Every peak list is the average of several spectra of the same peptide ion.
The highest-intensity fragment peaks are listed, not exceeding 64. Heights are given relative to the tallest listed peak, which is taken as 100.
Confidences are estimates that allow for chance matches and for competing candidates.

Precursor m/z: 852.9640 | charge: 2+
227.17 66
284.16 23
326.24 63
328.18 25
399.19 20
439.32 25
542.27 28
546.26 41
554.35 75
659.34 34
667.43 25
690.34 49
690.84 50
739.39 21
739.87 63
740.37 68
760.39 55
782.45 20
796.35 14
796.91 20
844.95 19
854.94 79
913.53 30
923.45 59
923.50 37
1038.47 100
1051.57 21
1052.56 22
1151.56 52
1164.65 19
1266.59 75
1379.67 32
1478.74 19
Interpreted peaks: 284.16 is y2 +HK | 399.19 is y3 +D | 546.26 is y4 +F | 659.34 is y5 +L | 760.39 is y6 +T | 923.45 is y7 +Y | 1038.47 is y8 +D | 1151.56 is y9 +I | 1266.59 is y10 +D | 1379.67 is y11 +L | 690.34 is y11(2+) | 1478.74 is y12 +V | 739.87 is y12(2+) | 227.17 is b2 +LL | 326.24 is b3 +V | 439.32 is b4 +L | 554.35 is b5 +D | 667.43 is b6 +I | 782.45 is b7 +D | 328.18 is int. VLD | 690.84 is y11(2+) isotope | 740.37 is y12(2+) isotope
ID: LLVLDIDYTLFDHK
Estimated confidence: very strong, 99%
Modifications: none
Formula: C81H125N17O23
Theoretical neutral mass: 1703.9134 Da
Cleavages seen: 11 of 13
Residues the ladder does not order: H13-K14

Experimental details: organism=Zea mays. Frag. method: CID.